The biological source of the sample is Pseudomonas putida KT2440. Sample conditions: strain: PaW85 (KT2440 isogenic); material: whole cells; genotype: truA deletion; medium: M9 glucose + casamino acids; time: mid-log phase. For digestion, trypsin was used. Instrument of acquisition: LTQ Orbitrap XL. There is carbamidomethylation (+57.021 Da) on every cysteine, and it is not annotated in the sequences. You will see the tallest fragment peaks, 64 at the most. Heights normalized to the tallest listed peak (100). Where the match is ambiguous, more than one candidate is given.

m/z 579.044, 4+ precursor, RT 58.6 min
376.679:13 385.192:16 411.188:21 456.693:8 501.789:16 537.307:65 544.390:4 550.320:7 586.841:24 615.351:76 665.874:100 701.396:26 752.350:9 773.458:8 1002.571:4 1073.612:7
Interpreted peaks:
544.390  y4
773.458  y6 +ND
1002.571  y8 +TQ
501.789  y8²⁺
1073.612  y9 +A
537.307  y9²⁺
586.841  y10²⁺ +V
615.351  y11²⁺ +G
665.874  y12²⁺ +T
701.396  y13²⁺ +A
752.350  b6
376.679  b6²⁺
456.693  b7²⁺ +C
Candidate peptides:
1. ICHLNNCATGVATQNDKLRK (confident)
Modifications: only the fixed ones
Elemental formula: C94H161N33O31S2
Share of listed intensity explained: 89%
Backbone bonds with an ion: 9 of 19
Species: Pseudomonas putida
Observed mass: 2312.147 Da
Order taken from the database: I1-N6, T13-Q14, N15-D16, K17-K20